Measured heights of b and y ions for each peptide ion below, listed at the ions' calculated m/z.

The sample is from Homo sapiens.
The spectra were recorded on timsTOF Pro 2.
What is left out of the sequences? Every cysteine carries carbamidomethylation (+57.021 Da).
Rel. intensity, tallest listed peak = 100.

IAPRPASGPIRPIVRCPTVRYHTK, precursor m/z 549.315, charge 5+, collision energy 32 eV
(385.219,100) "y3+"
(813.948,98) "y13++"
(558.835,91) "b11++"
(248.160,78) "y2+"
(663.904,68) "b13++"
(948.541,67) "y15++"
(765.422,62) "y12++"
(548.283,39) "y4+"
(997.067,34) "y16++"
(606.372,32) "b6+"
(1001.553,32) "y8+"
(1416.753,32) "y11+"
(438.282,20) "b4+"

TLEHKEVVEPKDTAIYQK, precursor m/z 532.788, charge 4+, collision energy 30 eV
(609.336,100) "b5+"
(695.882,93) "y12++"
(532.293,92) "y9++"
(468.761,72) "b8++"
(838.430,63) "y7+"
(275.171,63) "y2+"
(215.139,62) "b2+"
(646.348,61) "y11++"
(622.356,59) "y5+"
(533.282,57) "b9++"
(760.404,57) "y13++"
(596.814,55) "y10++"
(753.894,48) "b13++"
(927.486,46) "b16++"
(824.451,44) "y14++"
(481.241,43) "b4+"
(438.235,42) "y3+"
(581.809,41) "b10++"
(738.378,41) "b6+"
(845.954,40) "b15++"
(1063.578,40) "y9+"
(723.404,37) "y6+"
(551.319,35) "y4+"
(1065.557,34) "b9+"
(936.515,31) "b8+"
(789.412,28) "b14++"
(966.525,28) "y8+"
(837.446,13) "b7+"

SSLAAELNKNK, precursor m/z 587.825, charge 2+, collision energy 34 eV
(559.272,100) "b6+"
(359.193,74) "b4+"
(887.495,62) "y8+"
(616.378,60) "y5+"
(816.457,57) "y7+"
(1028.537,51) "b10+"
(745.420,50) "y6+"
(1000.579,46) "y9+"
(503.294,38) "y4+"

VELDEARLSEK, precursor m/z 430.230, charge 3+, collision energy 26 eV
(530.785,100) "y9++"
(476.271,84) "y4+"
(474.243,80) "y8++"
(595.307,78) "y10++"
(363.187,65) "y3+"
(416.730,60) "y7++"
(832.452,58) "y7+"
(703.410,54) "y6+"
(947.479,54) "y8+"
(632.373,40) "y5+"

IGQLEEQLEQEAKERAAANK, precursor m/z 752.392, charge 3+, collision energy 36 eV
(922.461,100) "y16++"
(857.940,94) "y15++"
(1071.543,82) "y19++"
(608.326,63) "y11++"
(979.003,54) "y17++"
(672.847,43) "y12++"
(380.209,39) "y7++"
(332.193,38) "y3+"
(887.506,35) "y8+"
(798.399,31) "b7+"
(793.418,29) "y14++"
(729.389,28) "y13++"
(998.011,28) "b18++"
(412.255,27) "b4+"
(541.298,26) "b5+"
(759.411,23) "y7+"
(1055.032,22) "b19++"
(1087.585,22) "y10+"
(911.483,20) "b8+"
(299.171,19) "b3+"
(1344.687,17) "y12+"
(1043.032,15) "y18++"
(670.341,6) "b6+"
(261.156,3) "y2+"